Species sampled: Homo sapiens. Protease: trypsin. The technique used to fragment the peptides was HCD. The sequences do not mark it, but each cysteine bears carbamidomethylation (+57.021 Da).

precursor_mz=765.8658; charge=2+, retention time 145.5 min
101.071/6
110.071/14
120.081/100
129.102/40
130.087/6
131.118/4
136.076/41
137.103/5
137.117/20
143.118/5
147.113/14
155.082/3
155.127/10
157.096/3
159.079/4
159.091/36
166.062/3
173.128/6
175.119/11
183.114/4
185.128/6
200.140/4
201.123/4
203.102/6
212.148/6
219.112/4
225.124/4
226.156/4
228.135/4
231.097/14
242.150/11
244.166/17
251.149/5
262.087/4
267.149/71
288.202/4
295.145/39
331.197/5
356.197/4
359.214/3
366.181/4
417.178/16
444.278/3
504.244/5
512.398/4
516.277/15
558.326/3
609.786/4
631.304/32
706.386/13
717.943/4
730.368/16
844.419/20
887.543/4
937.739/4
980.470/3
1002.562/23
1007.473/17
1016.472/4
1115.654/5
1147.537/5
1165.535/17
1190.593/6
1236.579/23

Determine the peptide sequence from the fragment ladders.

The precursor has m/z 765.8658 and charge 2+, which gives a neutral mass of 1529.717 Da.

y ions, from the C-terminus, starting at water plus a proton (19.018):
y1 147.113: +128.095 = K
y2 244.166: +97.053 = P
y3 331.197: +87.031 = S
y5 516.277: +185.080 = a gap that may be A + N, or G + Q (this step gives no order)
y6 631.304: +115.027 = possibly D
y7 730.368: +99.064 = V
y8 844.419: +114.051 = N
y9 1007.473: +163.054 = Y
y11 1165.535: +158.062 = a gap that may be A + S, or G + T (this step gives no order)
y12 1236.579: +71.044 = A
What remains between the final y ion and the whole peptide (MH+)? 294.15 = possibly F + F

The b series goes from the N-terminus, and its starting value is a proton (1.007):
b2 295.145: +294.138 = possibly F + F
b3 366.181: +71.036 = A

Combined: (294.138 Da)A(158.062 Da)YNV(115.027 Da)(185.080 Da)SPK. These steps give only the mass of each gap.

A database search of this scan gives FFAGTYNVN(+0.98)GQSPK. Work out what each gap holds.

294.138 Da is FF, whose residues add up to 294.137.
158.062 Da is GT, whose residues add up to 158.069.
115.027 Da is N(+0.98), whose residues add up to 115.027.
185.080 Da is GQ, whose residues add up to 185.080.
Total: 1529.715 Da calculated, 1529.717 Da from the precursor.

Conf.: 0.99
Fragment annotation:
y1+	147.113
y2+	244.166
y3+	331.197
y5+	516.277
y6+	631.304
y7+	730.368
y8+	844.419
y9+	1007.473
y9++	504.244
y11+	1165.535
y12+	1236.579
b2+	295.145
b3+	366.181
y1-H2O+	129.102
y1-NH3+	130.087
y2-H2O+	226.156
y11-H2O+	1147.537
y12-H2O++	609.786
a2+	267.149
internal FA	219.112
imm. Q	101.071
imm. F	120.081
imm. Y	136.076